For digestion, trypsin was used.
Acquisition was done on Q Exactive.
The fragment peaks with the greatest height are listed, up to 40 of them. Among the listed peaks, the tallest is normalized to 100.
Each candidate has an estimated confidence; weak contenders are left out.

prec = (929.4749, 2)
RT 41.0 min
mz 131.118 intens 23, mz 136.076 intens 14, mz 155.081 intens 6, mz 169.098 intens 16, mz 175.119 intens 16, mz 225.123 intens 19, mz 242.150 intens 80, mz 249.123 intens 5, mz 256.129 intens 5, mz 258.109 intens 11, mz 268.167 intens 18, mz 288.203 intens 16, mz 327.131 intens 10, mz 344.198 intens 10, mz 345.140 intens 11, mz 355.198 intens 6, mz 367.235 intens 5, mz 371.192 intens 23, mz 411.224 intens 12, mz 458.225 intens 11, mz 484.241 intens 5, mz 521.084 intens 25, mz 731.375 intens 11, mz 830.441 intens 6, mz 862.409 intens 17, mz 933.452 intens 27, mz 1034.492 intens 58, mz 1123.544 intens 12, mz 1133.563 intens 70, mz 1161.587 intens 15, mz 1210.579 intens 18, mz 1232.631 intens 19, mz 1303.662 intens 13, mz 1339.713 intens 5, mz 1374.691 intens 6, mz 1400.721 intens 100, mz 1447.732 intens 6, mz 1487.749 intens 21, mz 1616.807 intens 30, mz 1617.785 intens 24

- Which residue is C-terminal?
  R, arginine.

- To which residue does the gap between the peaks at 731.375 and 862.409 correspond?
  The observed gap, 131.034, agrees with the residue mass of methionine (M), 131.040.

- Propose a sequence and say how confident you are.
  {"LQESPAVVTAMNAEEIR": "99%"}

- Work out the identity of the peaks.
  169.098 [PA internal], 175.119 [y1], 225.123 [b2-NH3], 242.150 [b2], 256.129 [SPA internal], 258.109 [QE internal], 268.167 [PAV internal], 288.203 [y2], 327.131 [QES-H2O internal], 345.140 [QES internal], 355.198 [SPAV internal], 367.235 [PAVV internal], 371.192 [b3], 458.225 [b4], 731.375 [y6], 862.409 [y7], 933.452 [y8], 1034.492 [y9], 1133.563 [y10], 1232.631 [y11], 1303.662 [y12], 1400.721 [y13], 1487.749 [y14], 1616.807 [y15]

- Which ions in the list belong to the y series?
  y1, y2, y6, y7, y8, y9, y10, y11, y12, y13, y14 and y15.

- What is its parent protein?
  TonB-dependent receptor (MXAN_6547, Q1CY54), residues 52 to 68.